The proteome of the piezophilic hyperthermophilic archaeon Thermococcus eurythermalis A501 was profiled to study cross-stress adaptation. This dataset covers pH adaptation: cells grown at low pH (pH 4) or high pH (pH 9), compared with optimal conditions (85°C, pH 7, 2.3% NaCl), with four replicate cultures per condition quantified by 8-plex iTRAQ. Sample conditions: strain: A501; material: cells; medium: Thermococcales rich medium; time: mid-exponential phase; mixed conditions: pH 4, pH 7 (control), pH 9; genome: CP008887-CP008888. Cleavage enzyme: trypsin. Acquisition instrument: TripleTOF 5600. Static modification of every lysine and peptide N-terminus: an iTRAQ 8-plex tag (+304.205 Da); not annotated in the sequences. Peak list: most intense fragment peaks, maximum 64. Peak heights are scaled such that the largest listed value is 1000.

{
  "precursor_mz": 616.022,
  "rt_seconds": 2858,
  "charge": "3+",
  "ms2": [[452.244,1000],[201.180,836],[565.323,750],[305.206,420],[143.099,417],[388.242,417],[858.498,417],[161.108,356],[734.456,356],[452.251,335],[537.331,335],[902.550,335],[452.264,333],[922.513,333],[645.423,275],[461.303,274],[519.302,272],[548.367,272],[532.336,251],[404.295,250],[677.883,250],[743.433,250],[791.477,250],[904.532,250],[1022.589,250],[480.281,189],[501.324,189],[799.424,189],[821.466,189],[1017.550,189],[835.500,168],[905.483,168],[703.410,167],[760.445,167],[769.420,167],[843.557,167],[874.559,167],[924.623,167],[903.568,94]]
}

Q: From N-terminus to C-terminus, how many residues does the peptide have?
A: Residues: 10.

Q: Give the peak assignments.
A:
y5 924.62
b1 +M[Oxidation] 452.25
b2 +I 565.32
b5 +LED 922.51
b6(2+) +K 677.88
b7(2+) +L 734.46
b8(2+) +N 791.48
y6-NH3 1022.59
b5-CH4SO 858.50
a2 537.33

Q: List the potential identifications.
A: {"M[Oxidation]ILEDKLNVF": "secure"}

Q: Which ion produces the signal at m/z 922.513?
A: m/z 922.513 is identified as b5, representing the first 5 residues (MILED), charge 1+.

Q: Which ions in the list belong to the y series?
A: y5.

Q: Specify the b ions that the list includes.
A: b1, b2, b5, b6, b7 and b8.